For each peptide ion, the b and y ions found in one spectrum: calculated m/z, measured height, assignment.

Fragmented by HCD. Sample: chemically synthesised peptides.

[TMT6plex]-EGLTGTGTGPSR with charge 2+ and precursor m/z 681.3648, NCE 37
175.119/34.0 [y1+]
262.151/2.0 [y2+]
359.204/48.0 [y3+]
416.225/33.0 [y4+]
517.273/4.0 [y5+]
529.318/31.0 [b3+]
574.294/11.0 [y6+]
630.366/19.0 [b4+]
675.342/4.0 [y7+]
687.387/14.0 [b5+]
732.363/20.0 [y8+]
788.435/18.0 [b6+]
833.411/29.0 [y9+]
845.457/21.0 [b7+]
946.495/36.0 [y10+]
1003.517/100.0 [y11+]
1187.611/17.0 [b11+]

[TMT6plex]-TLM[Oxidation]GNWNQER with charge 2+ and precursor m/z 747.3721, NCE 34
175.119/100.0 [y1+]
304.162/11.0 [y2+]
331.218/78.0 [b1+]
432.220/8.0 [y3+]
444.302/56.0 [b2+]
546.263/12.0 [y4+]
591.337/11.0 [b3+]
648.359/6.0 [b4+]
732.342/15.0 [y5+]
762.402/21.0 [b5+]
846.385/9.0 [y6+]
903.407/43.0 [y7+]
948.481/11.0 [b6+]
1050.442/7.0 [y8+]
1062.524/10.0 [b7+]
1163.526/12.0 [y9+]
1190.583/6.0 [b8+]
1319.625/9.0 [b9+]

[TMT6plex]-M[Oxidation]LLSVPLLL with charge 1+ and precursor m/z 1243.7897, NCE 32
245.186/4.0 [y2+]
358.270/1.0 [y3+]
377.206/22.0 [b1+]
455.323/16.0 [y4+]
490.290/24.0 [b2+]
554.391/3.0 [y5+]
603.374/39.0 [b3+]
690.406/100.0 [b4+]
789.474/52.0 [b5+]
886.527/4.0 [b6+]
999.611/12.0 [b7+]
1112.695/6.0 [b8+]

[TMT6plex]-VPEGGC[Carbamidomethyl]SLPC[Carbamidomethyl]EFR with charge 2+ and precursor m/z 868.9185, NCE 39
175.119/39.0 [y1+]
322.187/44.0 [y2+]
329.239/100.0 [b1+]
451.230/5.0 [y3+]
555.334/12.0 [b3+]
611.261/2.0 [y4+]
612.355/2.0 [b4+]
656.276/2.0 [y11++]
669.377/5.0 [b5+]
708.313/35.0 [y5+]
821.397/12.0 [y6+]
829.408/4.0 [b6+]
908.429/9.0 [y7+]
916.440/14.0 [b7+]
1029.524/7.0 [b8+]
1068.460/3.0 [y8+]
1125.482/4.0 [y9+]
1182.503/27.0 [y10+]
1311.546/4.0 [y11+]
1408.598/45.0 [y12+]

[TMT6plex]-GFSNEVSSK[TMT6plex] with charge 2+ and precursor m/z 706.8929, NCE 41
287.192/55.0 [b1+]
376.276/38.0 [y1+]
434.260/33.0 [b2+]
463.308/32.0 [y2+]
521.292/24.0 [b3+]
550.340/60.0 [y3+]
635.335/44.0 [b4+]
649.408/29.0 [y4+]
764.378/100.0 [b5+]
778.451/11.0 [y5+]
863.446/31.0 [b6+]
892.494/8.0 [y6+]
950.478/16.0 [b7+]
979.526/11.0 [y7+]
1037.510/6.0 [b8+]
1126.594/5.0 [y8+]

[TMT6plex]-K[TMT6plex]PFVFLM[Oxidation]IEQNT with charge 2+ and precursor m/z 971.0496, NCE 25
120.066/1.0 [y1+]
234.108/6.0 [y2+]
362.167/20.0 [y3+]
491.210/7.0 [y4+]
587.428/48.0 [b1+]
595.889/13.0 [b6++]
604.294/5.0 [y5+]
669.406/52.0 [b7++]
725.948/52.0 [b8++]
751.329/4.0 [y6+]
790.470/91.0 [b9++]
831.549/4.0 [b3+]
854.499/100.0 [b10++]
864.413/4.0 [y7+]
911.521/84.0 [b11++]
1011.482/3.0 [y8+]
1077.686/11.0 [b5+]
1190.770/12.0 [b6+]
1337.806/10.0 [b7+]
1354.671/8.0 [y11+]
1450.890/10.0 [b8+]
1579.932/10.0 [b9+]
1707.991/2.0 [b10+]

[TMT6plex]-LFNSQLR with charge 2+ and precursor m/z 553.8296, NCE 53
175.119/96.0 [y1+]
288.203/12.0 [y2+]
343.254/100.0 [b1+]
416.262/4.0 [y3+]
490.323/60.0 [b2+]
503.294/6.0 [y4+]
604.366/45.0 [b3+]
617.337/5.0 [y5+]
691.398/12.0 [b4+]
764.405/5.0 [y6+]

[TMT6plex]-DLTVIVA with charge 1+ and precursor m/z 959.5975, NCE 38
345.197/68.0 [b1+]
458.281/42.0 [b2+]
559.329/100.0 [b3+]
658.397/51.0 [b4+]
771.481/15.0 [b5+]
870.550/2.0 [b6+]

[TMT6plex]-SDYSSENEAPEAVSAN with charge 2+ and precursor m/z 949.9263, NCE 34
133.061/21.0 [y1+]
204.098/7.0 [y2+]
291.130/9.0 [y3+]
317.202/2.0 [b1+]
390.198/3.0 [y4+]
432.229/11.0 [b2+]
461.235/2.0 [y5+]
595.292/9.0 [b3+]
682.325/9.0 [b4+]
687.331/11.0 [y7+]
758.368/2.0 [y8+]
769.357/8.0 [b5+]
898.399/22.0 [b6+]
1012.442/13.0 [b7+]
1141.485/48.0 [b8+]
1212.522/100.0 [b9+]
1438.617/5.0 [b11+]
1509.654/6.0 [b12+]
1608.723/3.0 [b13+]